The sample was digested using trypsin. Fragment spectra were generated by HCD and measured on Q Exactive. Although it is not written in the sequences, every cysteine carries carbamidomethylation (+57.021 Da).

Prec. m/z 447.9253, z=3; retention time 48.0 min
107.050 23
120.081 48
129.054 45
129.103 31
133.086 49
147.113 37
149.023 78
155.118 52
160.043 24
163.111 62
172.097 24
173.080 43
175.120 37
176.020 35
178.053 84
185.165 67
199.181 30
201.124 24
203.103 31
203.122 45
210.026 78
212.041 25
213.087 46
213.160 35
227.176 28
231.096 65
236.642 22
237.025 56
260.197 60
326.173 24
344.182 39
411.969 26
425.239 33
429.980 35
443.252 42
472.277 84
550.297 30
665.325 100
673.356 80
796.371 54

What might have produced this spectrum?
1. IVTEILSNPDLK [firm, 99%]

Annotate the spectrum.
{"129.103": "y(1)-H2O+", "147.113": "y(1)+", "185.165": "a(2)+", "213.160": "b(2)+", "236.642": "y(4)++", "260.197": "y(2)+", "326.173": "int PDL", "344.182": "int TEI", "425.239": "b(4)-H2O+", "443.252": "b(4)+", "472.277": "y(4)+", "673.356": "y(6)+"}

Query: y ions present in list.
y1, y2, y4 and y6.

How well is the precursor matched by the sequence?
m/z (calc) = 447.9257; error = -0.8 ppm.